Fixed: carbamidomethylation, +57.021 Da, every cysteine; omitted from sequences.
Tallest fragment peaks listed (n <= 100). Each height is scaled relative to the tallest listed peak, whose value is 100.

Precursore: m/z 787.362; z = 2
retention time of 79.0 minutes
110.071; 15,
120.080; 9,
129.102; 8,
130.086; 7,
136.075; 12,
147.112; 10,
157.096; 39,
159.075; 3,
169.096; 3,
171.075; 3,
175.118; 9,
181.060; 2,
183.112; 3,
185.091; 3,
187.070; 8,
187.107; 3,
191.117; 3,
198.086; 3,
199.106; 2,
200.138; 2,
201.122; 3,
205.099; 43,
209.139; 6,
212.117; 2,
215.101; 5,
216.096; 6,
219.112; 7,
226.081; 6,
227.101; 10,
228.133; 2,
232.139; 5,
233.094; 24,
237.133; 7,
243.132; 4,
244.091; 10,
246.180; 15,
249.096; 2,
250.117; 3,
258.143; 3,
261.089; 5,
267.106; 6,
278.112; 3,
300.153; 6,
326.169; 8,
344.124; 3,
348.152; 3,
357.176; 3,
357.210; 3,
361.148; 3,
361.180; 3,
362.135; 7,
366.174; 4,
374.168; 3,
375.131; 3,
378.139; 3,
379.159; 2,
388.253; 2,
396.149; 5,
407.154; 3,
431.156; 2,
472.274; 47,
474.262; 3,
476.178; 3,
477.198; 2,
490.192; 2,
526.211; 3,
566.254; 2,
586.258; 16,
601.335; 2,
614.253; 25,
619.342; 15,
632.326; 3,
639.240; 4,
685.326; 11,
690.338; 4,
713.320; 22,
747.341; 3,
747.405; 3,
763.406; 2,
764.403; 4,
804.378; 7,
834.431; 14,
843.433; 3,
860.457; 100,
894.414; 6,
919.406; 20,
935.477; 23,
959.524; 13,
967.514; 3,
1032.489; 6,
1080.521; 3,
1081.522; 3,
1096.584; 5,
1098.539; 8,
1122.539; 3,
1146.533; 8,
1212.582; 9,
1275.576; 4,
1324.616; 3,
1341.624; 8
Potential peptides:
1) TMENYTSQFPEVK - 99%
Explained intensity: 37%; Bond coverage: 10 of 12; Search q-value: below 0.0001; Protein: Bridging integrator 2b (bin2b, A0A671V3D0); Protein positions: 128-140; Species: Sparus aurata; Observed mass: 1572.709 Da
Explained peaks: 147.112: y1, 246.180: y2, 472.274: y4, 619.342: y5, 747.405: y6, 834.431: y7, 935.477: y8, 1098.539: y9, 1212.582: y10, 1341.624: y11, 233.094: b2, 362.135: b3, 476.178: b4, 639.240: b5, 129.102: y1-H2O, 130.086: y1-NH3, 357.210: y3-H2O, 601.335: y5-H2O, 1080.521: y9-H2O, 1081.522: y9-NH3, 344.124: b3-H2O, 205.099: a2, 326.169: int(PEV), 361.148: int(NYT-H2O), 374.168: int(FPE), 375.131: int(MEN), 379.159: int(NYT), 407.154: int(ENY), 120.080: immonium F, 136.075: immonium Y

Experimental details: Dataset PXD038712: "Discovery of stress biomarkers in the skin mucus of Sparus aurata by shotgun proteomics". Species: Sparus aurata. Sample details: material: skin mucus; treatment: hypoxia. Digested with trypsin. Recorded on Q Exactive.